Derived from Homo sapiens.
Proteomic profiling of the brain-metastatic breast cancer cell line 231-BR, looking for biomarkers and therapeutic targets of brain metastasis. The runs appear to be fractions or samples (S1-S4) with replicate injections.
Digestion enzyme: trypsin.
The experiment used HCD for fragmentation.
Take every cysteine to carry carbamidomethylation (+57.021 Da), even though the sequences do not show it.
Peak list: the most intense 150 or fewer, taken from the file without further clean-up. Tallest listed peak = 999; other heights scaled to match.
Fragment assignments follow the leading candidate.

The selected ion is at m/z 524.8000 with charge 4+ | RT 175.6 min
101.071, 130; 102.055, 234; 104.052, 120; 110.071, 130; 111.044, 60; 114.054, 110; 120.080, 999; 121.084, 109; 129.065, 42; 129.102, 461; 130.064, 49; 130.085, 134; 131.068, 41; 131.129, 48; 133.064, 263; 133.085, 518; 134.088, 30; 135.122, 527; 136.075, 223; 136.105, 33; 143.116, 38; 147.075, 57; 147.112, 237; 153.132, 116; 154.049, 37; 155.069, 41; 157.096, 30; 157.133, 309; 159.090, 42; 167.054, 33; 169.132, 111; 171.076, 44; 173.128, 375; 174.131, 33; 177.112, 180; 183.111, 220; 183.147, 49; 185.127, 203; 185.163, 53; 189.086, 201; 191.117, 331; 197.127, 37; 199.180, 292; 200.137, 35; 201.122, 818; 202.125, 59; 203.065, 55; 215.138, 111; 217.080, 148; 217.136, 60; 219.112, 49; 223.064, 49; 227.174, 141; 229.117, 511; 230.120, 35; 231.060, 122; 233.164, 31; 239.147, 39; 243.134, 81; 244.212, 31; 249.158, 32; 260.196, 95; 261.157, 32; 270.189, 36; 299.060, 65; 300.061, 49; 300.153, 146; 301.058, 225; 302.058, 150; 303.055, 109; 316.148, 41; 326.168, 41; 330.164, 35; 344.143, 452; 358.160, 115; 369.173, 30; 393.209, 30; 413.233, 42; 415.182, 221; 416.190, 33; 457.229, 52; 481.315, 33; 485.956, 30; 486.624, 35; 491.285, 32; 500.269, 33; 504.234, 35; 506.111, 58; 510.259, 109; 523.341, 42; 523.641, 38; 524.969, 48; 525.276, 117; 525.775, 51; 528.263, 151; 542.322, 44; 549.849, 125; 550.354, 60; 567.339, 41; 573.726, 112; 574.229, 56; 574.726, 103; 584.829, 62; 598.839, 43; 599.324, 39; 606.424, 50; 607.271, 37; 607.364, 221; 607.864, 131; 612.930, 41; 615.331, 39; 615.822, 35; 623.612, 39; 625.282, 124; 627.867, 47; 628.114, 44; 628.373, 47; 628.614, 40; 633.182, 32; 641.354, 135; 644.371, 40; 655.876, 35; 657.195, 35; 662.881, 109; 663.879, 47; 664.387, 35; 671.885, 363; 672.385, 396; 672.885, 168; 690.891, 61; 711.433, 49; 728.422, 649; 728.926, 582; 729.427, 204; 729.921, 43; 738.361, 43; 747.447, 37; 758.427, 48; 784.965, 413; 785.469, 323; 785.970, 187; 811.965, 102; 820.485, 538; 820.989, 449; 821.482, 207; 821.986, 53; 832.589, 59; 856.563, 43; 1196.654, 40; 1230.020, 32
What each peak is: 147.112: y1, 260.196: y2, 856.563: y7, 549.849: y9^2, 607.364: y10^2, 671.885: y11^2, 728.422: y12^2, 485.956: y12^3, 784.965: y13^2, 820.485: y14^2, 229.117: b2, 344.143: b3, 457.229: b4, 528.263: b5, 129.102: y1-H2O, 130.085: y1-NH3, 662.881: y11-H2O^2, 811.965: y14-NH3^2, 510.259: b5-H2O, 201.122: a2, 316.148: a3, 500.269: a5, 300.153: internal-DLA, 358.160: internal-LED, 415.182: internal-DDLA, 101.071: immonium Q, 102.055: immonium E, 202.125: a2 M+1, 230.120: b2 M+1, 550.354: y9^2 M+1, 607.864: y10^2 M+1, 672.385: y11^2 M+1, 672.885: y11^2 M+2, 728.926: y12^2 M+1, 729.427: y12^2 M+2, 785.469: y13^2 M+1, 785.970: y13^2 M+2, 820.989: y14^2 M+1
Possible sequences:
* LDDLALLEDLEKQRALIK: secure, 99%
Modified residues: none; Precursor mass error: -8.6 ppm; Matched intensity: 46%; Residues the ladder does not order: L1-D2, L10-E11, K12-L16